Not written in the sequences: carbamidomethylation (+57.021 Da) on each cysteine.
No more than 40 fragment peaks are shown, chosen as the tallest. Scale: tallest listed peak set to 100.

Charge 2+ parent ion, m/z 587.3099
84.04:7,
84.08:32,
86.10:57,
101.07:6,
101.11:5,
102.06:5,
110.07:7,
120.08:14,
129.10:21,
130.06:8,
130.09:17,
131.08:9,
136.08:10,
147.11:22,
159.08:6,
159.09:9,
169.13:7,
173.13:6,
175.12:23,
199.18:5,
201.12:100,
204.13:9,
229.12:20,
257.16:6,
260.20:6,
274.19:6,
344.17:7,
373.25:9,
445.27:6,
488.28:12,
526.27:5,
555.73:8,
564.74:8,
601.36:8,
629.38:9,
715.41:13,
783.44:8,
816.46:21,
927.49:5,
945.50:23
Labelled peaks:
84.04 → immonium E-H2O
86.10 → immonium L/I
102.06 → immonium E
175.12 → y1
201.12 → a2
229.12 → b2
257.16 → y2-NH3
274.19 → y2
373.25 → y3
488.28 → y4
601.36 → y5
715.41 → y6
816.46 → y7
927.49 → y8-H2O
945.50 → y8
First choice: DIETNLDVVR [high]
PTMs: none
Formula: C49H84N14O19
Error: +1.3 ppm
Explained intensity: 56%
Backbone bonds with an ion: 8 of 9
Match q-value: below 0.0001
Protein match: Retinal-specific phospholipid-transporting ATPase ABCA4 (Abca4, O35600)
Position in protein: 993-1002
Protein's organism: Mus musculus
Precursor neutral mass: 1172.605 Da

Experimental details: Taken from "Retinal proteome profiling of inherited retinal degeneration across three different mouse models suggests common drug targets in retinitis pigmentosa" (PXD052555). The specimen is from Mus musculus. Sample conditions: material: retina; genotype: wild type; health: healthy; time: postnatal day 38; setting: dark rearing to postnatal day 28, then cyclic light rearing for 9 days; sex: male. The proteins underwent trypsin digestion. Note that the data were acquired on Q Exactive with HCD fragmentation.